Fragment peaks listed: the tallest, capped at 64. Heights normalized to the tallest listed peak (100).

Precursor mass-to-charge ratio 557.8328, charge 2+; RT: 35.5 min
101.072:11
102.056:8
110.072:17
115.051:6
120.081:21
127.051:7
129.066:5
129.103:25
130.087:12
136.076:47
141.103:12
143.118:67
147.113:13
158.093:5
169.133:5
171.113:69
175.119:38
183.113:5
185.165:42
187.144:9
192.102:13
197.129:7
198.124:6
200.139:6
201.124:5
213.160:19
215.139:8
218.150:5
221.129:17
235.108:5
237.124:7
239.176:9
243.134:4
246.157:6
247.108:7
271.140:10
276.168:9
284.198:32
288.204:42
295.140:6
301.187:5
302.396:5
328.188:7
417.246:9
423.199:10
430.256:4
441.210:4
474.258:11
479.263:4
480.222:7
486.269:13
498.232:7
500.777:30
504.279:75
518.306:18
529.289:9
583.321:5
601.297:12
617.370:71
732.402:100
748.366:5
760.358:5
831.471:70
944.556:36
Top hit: AVIVDVK[+114.0429]TR, 99%
Mods: a diglycine remnant of ubiquitin on K7
Chemical formula: C48H87N15O15
Mass error: +0.4 ppm
Explained intensity: 50%
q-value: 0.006
Source protein: Zinc finger ZZ-type and EF-hand domain-containing protein 1 (ZZEF1, O43149)
Position in protein: 2285-2293
Interpreted peaks:
175.119 → y1
276.168 → y2
518.306 → y3
617.370 → y4
732.402 → y5
831.471 → y6
944.556 → y7
171.113 → b2
284.198 → b3
158.093 → y1-NH3
143.118 → a2
185.165 → internal-VI-CO
213.160 → internal-VI
328.188 → internal-IVD

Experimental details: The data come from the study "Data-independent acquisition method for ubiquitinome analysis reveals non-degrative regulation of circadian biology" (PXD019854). The sample under study is from Homo sapiens. Sample conditions: strain: U2OS; material: cells; treatment: MG132 (proteasome inhibitor); dose: 10 µM; time: 4 h; medium: DMEM with 10% fetal bovine serum; extract: diGly (K-ε-GG) antibody enrichment; fraction: pool P1. The peptides come from proteins digested with trypsin. Instrument: Q Exactive; fragmentation: HCD.